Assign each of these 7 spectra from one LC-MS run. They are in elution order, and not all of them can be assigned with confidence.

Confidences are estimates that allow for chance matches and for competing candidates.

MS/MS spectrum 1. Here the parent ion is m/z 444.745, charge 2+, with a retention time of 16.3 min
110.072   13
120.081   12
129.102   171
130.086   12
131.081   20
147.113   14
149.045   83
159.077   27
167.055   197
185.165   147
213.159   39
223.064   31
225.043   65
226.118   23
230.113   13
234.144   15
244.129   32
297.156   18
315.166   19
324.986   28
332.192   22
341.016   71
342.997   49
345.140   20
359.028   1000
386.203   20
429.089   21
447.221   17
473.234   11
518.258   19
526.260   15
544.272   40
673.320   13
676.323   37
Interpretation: VLSAADKAN - 75%
Observed mass: 887.475 Da
Assigned peaks: 185.165 (a2+) | 213.159 (b2+) | 315.166 (y3-NH3+) | 332.192 (y3+) | 386.203 (y8-H2O++) | 447.221 (y4+) | 518.258 (y5+) | 676.323 (y7+)

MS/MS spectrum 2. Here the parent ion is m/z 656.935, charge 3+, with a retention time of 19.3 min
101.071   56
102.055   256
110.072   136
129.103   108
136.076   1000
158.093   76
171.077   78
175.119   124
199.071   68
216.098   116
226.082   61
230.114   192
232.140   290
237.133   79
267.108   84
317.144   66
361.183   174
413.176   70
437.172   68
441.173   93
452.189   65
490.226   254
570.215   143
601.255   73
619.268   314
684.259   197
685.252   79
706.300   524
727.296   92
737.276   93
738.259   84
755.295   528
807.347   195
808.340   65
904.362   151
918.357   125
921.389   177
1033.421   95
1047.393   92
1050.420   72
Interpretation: SSEHENAYENTSEEEGR picked at isotope +1 - 99%
Calculated monoisotopic mass: 1966.7777 Da | Bond coverage: 13 of 16 | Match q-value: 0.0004 | Source protein: PDZK1-interacting protein 1 (PDZK1IP1, F1SAG7) | Organism: Sus scrofa | Observed mass: 1967.783 Da (M+1 peak) | Residues the ladder does not order: S1-H4
Assigned peaks: 102.055 (immonium E) | 110.072 (immonium H) | 136.076 (immonium Y) | 158.093 (y1-NH3+) | 175.119 (y1+) | 216.098 (int. NT) | 232.140 (y2+) | 267.108 (int. EH) | 361.183 (y3+) | 413.176 (a4+) | 441.173 (b4+) | 452.189 (y8-H2O++) | 490.226 (y4+) | 570.215 (b5+) | 601.255 (y5-H2O+) | 619.268 (y5+) | 684.259 (b6+) | 706.300 (y6+) | 727.296 (a7+) | 755.295 (b7+) | 807.347 (y7+) | 904.362 (y8-NH3+) | 918.357 (b8+) | 921.389 (y8+) | 1047.393 (b9+)

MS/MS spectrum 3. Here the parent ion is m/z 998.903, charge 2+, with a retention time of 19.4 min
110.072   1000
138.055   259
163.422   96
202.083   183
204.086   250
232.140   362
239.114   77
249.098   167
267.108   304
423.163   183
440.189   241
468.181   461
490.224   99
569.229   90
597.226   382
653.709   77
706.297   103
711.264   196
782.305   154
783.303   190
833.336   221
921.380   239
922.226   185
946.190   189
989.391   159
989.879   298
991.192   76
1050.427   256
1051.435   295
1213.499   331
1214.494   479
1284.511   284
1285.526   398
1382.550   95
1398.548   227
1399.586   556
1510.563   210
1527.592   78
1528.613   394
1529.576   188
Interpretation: SNEHENAYENTSEEEGR picked at isotope +2 - 99%
Calculated monoisotopic mass: 1993.7886 Da | Bond coverage: 10 of 16 | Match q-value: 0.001 | Observed mass: 1995.791 Da (M+2 peak) | Residues the ladder does not order: S1-N2, E3-H4, N10-T11, S12-E13, G16-R17
Assigned peaks: 110.072 (immonium H) | 202.083 (b2+) | 232.140 (y2+) | 239.114 (int. EH-CO) | 249.098 (int. EH-H2O) | 267.108 (int. EH) | 440.189 (a4+) | 468.181 (b4+) | 490.224 (y4+) | 569.229 (a5+) | 597.226 (b5+) | 706.297 (y6+) | 711.264 (b6+) | 782.305 (b7+) | 783.303 (b7+ iso1) | 921.380 (y8+) | 989.391 (p-NH3++) | 1050.427 (y9+) | 1051.435 (y9+ iso1) | 1213.499 (y10+) | 1214.494 (y10+ iso1) | 1284.511 (y11+) | 1398.548 (y12+) | 1510.563 (y13-NH3+) | 1527.592 (y13+)

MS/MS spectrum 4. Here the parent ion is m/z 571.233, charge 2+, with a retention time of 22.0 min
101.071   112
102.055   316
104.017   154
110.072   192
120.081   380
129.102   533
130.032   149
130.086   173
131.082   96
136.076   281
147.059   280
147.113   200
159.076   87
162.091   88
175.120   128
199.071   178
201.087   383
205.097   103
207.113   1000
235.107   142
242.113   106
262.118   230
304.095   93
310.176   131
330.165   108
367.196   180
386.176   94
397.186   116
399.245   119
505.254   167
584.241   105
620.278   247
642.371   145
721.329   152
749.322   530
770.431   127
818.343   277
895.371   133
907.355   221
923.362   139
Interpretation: SFNRN[+0.9840]EC[+71.0371]EA - 70%; else SFN[+0.9840]RNEC[+71.0371]EA - 5%
The fragments leave the site open.
Observed mass: 1140.451 Da
Assigned peaks, taking the likeliest candidate: 102.055 (immonium E) | 120.081 (immonium F) | 201.087 (y2-H2O+) | 207.113 (a2+) | 235.107 (b2+) | 386.176 (int. NRN[+0.9840]) | 505.254 (b4+) | 620.278 (b5+) | 721.329 (a6+) | 749.322 (b6+) | 895.371 (a7+) | 907.355 (y7+) | 923.362 (b7+)

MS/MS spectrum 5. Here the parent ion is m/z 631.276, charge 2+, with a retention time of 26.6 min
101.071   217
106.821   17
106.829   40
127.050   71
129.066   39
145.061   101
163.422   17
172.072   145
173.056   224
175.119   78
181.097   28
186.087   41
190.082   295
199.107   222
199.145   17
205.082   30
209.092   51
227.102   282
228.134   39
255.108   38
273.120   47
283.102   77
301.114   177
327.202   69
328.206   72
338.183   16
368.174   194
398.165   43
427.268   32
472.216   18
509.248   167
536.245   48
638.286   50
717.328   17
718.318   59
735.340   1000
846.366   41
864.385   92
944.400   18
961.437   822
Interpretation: N(deam)GQPEPEGNYR - 98%
Calculated monoisotopic mass: 1260.5371 Da | Bond coverage: 8 of 10 | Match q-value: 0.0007 | Observed mass: 1260.537 Da | Residues the ladder does not order: N1-G2, G8-N9
Assigned peaks: 101.071 (immonium Q) | 145.061 (a2+) | 172.072 (int. GN) | 173.056 (b2+) | 175.119 (y1+) | 186.087 (int. GQ) | 199.107 (int. PE-CO) | 209.092 (int. PE-H2O) | 227.102 (int. PE) | 273.120 (a3+) | 283.102 (b3-H2O+) | 301.114 (b3+) | 338.183 (y2+) | 368.174 (y6++) | 398.165 (b4+) | 472.216 (y8-H2O++) | 509.248 (y4+) | 536.245 (y9-H2O++) | 638.286 (y5+) | 717.328 (y6-H2O+) | 718.318 (y6-NH3+) | 735.340 (y6+) | 846.366 (y7-H2O+) | 864.385 (y7+) | 961.437 (y8+)

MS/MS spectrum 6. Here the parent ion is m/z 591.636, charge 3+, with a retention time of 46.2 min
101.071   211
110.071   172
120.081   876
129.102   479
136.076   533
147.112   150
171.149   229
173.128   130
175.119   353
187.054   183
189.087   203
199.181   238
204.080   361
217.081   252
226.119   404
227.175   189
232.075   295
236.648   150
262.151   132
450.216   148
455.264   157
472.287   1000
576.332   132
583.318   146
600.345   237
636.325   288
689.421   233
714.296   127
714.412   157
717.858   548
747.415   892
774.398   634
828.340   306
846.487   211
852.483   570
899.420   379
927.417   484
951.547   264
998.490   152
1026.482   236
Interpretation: SEEPRN(deam)NVVFQPISR - 75%; else SEEPRNN(deam)VVFQPISR - 25%
The fragments leave the site open.
Observed mass: 1771.886 Da
Assigned peaks, taking the likeliest candidate: 101.071 (immonium Q) | 120.081 (immonium F) | 175.119 (y1+) | 189.087 (a2+) | 217.081 (b2+) | 226.119 (int. QP) | 236.648 (y4++) | 262.151 (y2+) | 455.264 (y4-NH3+) | 472.287 (y4+) | 583.318 (y5-NH3+) | 600.345 (y5+) | 747.415 (y6+) | 828.340 (b7+) | 846.487 (y7+) | 899.420 (a8+) | 927.417 (b8+) | 998.490 (a9+) | 1026.482 (b9+)

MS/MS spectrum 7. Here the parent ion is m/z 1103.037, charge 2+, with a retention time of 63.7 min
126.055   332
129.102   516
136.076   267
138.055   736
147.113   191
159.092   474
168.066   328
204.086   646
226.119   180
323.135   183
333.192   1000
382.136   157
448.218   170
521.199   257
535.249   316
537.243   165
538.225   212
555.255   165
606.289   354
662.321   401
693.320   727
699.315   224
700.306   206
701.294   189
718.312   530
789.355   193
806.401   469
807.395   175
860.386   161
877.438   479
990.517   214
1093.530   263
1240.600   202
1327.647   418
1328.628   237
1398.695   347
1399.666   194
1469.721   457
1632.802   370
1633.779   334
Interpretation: QSNNKYAASSYLALSASDWK picked at isotope +1 - 55%; else QSN(deam)NKYAASSYLALSASDWK - 20%; else QSNN(deam)KYAASSYLALSASDWK - 20%; else Q(deam)SNNKYAASSYLALSASDWK - 5%
The extra dalton could be deamidation or an isotope peak.
Observed mass: 2204.059 Da (M+1 peak)
Assigned peaks, taking the likeliest candidate: 129.102 (y1-H2O+) | 136.076 (immonium Y) | 147.113 (y1+) | 159.092 (immonium W) | 333.192 (y2+) | 448.218 (y3+) | 535.249 (y4+) | 555.255 (b5-NH3+) | 606.289 (y5+) | 693.320 (y6+) | 718.312 (b6-NH3+) | 789.355 (b7-NH3+) | 806.401 (y7+) | 860.386 (b8-NH3+) | 877.438 (y8+) | 990.517 (y9+) | 1093.530 (p-H2O++) | 1240.600 (y11+) | 1398.695 (y13+) | 1469.721 (y14+) | 1632.802 (y15+)

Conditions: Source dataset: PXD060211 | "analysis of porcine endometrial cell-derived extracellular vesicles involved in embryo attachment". The sample was prepared from Sus scrofa domesticus. Experimental condition: strain: primary endometrial cells; material: extracellular vesicles from cell culture medium; medium: DMEM without fetal bovine serum. Digested with trypsin. Data acquired on Q Exactive.